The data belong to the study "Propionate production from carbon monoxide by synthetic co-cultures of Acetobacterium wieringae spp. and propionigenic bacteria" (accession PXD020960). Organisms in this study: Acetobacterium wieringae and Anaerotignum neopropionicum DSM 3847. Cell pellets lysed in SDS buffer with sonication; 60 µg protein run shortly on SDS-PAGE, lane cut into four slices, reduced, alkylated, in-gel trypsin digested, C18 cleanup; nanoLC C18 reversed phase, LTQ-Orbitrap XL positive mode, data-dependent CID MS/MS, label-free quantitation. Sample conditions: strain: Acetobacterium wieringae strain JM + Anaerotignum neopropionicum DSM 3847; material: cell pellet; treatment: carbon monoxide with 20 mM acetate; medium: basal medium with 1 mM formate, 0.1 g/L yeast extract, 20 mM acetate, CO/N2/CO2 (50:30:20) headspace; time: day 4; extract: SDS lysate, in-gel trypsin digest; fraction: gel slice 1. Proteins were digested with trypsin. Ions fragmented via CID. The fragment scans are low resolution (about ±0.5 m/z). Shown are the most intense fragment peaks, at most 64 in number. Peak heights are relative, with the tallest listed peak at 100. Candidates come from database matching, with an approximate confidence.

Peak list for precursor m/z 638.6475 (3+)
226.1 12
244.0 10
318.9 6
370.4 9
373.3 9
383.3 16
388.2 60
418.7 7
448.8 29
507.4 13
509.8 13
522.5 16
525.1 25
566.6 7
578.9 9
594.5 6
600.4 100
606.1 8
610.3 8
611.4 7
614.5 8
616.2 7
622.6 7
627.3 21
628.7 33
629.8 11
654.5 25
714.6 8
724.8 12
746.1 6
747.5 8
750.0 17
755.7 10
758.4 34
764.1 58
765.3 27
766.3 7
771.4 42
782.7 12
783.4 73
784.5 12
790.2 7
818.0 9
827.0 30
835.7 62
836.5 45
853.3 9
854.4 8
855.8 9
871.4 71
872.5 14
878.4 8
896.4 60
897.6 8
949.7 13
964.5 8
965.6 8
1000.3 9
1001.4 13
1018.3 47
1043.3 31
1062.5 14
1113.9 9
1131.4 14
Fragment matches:
  388.2 y4
  525.1 y5 +H
  654.5 y6 +E
  783.4 y7 +E
  896.4 y8 +I
  448.8 y8^2
  1043.3 y9 +F
  522.5 y9^2
  578.9 y10^2 +L
  614.5 y11^2 +A
  714.6 y13^2 +EA
  771.4 y14^2 +N
  835.7 y15^2 +E
  600.4 y16^3 +K
  373.3 b3 +DKE
  616.2 b5 +NE
  758.4 b7 +AA
  871.4 b8 +L
  1018.3 b9 +F
  1131.4 b10 +I
  566.6 b10^2
  764.1 b13^2 +EEH
  855.8 b15^2 +PS
  878.4 y8-H2O
  226.1 b2-H2O
  853.3 b8-H2O
  1000.3 b9-H2O
  244.0 b2 or b4^2
  509.8 b9^2 or b13^3
  784.5 y7+i
  872.5 b8+i
Matches:
1. DKENEAALFIEEHPSGK, 0.99
Modifications: none | Theoretical neutral mass: 1912.9167 Da | Explained intensity: 68% | Backbone bonds with an ion: 14 of 16 | Source protein: Carbamoyl phosphate synthase large chain (carB, A0A5D0WUA9) | Position in protein: 535-551 | Taxon: Acetobacterium wieringae | Measured neutral mass: 1912.921 Da | Residues whose order the peaks leave open: P14-S15, G16-K17